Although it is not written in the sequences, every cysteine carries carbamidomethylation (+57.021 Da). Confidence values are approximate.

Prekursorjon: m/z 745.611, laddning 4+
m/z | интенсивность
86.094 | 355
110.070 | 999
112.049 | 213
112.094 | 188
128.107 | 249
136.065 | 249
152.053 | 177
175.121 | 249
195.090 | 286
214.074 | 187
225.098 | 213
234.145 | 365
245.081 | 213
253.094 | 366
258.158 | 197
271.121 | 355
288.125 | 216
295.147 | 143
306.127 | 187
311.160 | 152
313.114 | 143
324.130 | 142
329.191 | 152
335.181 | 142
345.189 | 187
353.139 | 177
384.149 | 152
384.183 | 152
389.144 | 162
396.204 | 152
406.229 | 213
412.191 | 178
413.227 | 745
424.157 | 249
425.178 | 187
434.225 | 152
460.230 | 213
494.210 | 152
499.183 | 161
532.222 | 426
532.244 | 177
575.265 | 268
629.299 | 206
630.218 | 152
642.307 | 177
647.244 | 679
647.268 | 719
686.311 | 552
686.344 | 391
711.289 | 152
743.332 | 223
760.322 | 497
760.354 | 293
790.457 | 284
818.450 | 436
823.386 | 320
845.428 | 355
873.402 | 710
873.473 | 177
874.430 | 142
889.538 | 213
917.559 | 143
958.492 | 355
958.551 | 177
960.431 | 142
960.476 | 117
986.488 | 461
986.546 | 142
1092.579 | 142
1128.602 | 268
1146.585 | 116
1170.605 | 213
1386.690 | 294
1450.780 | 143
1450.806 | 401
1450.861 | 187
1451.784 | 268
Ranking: {"MREDDLLIITADHGNDPIHHGTDHTR": "90%"}
Calculated mass: 2978.4053 Da | Intensity explained: 42% | Organism: Bacillus subtilis | Residues the ladder does not order: M1-D4, I9-D12, H13-I18, T22-D23, H24-T25
Identified fragments:
86.09: immonium L/I
110.07: immonium H
136.07: b2-NH3++
175.12: y1
258.16: y2-H2O
271.12: b2-NH3
324.13: b5++
384.15: int GNDP
396.20: y3-NH3
412.19: y7++
413.23: y3
424.16: int DHGN
425.18: int TADH
532.22: b4
629.30: y5
630.22: b5-NH3
647.24: b5
686.31: y6
760.32: b6
823.39: y7
873.40: b7
960.43: y8
986.49: b8
1386.69: b12

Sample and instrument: The sample was prepared from Bacillus subtilis. Sample details: extract: phosphopeptide enrichment. Proteins were proteolysed with trypsin. The instrument used was TripleTOF 5600.